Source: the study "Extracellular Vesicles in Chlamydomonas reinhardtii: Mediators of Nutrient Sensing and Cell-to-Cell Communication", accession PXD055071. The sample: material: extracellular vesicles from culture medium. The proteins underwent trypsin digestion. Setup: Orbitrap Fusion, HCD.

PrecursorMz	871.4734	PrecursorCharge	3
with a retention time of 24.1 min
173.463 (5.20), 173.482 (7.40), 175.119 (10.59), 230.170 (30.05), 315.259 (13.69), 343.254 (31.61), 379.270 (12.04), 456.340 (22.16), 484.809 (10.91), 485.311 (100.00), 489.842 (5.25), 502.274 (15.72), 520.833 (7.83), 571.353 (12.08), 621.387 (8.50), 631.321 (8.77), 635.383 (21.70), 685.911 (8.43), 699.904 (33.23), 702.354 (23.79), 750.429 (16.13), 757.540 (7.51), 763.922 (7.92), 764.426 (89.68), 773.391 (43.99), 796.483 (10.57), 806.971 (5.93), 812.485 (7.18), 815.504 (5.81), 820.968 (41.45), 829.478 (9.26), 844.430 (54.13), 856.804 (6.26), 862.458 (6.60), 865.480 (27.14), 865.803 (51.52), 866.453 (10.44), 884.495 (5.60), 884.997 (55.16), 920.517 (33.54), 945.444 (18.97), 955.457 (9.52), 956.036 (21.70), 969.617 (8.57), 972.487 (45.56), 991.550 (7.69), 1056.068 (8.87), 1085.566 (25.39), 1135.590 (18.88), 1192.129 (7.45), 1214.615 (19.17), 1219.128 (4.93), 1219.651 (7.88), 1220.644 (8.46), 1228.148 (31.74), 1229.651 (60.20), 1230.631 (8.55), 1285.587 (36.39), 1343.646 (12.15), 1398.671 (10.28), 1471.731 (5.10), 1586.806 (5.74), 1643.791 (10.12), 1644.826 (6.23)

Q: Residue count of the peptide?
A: The peptide has 21 residues.

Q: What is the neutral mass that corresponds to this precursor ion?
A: By the relation M = (m/z − 1.00728) × 3, M is 2611.398 Da.

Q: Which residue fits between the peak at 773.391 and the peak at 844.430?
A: That is a gap of 71.039, so it matches alanine (A) (residue mass 71.037).

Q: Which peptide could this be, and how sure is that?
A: [+229.1629]-IGK[+229.1629]PDATQEELQAAAEAANAR (confidence 99%)

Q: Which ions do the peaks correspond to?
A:
175.119: y1+
230.170: tag ion
315.259: a1+
343.254: b1+
379.270: b3++
485.311: b5++
502.274: y5+
520.833: b6++
571.353: b7++
631.321: y6+
635.383: b8++
699.904: b9++
702.354: y7+
757.540: b3+
764.426: b10++
773.391: y8+
820.968: b11++
844.430: y9+
865.803: prec-NH3+++
884.997: b12++
920.517: b13++
955.457: y10-NH3+
956.036: b14++
969.617: b5+
972.487: y10+
991.550: b15++
1056.068: b16++
1085.566: y11+
1135.590: y20++
1214.615: y12+
1219.651: b20++
1343.646: y13+
1643.791: y16+
Looks chimeric with: [+229.1629]-ILPQDGFNYSTTR, charge 2, m/z 870.96; its peaks: b2+ 456.340, b5+ 796.483, y8+ 945.444, y11+ 1285.587, y12+ 1398.671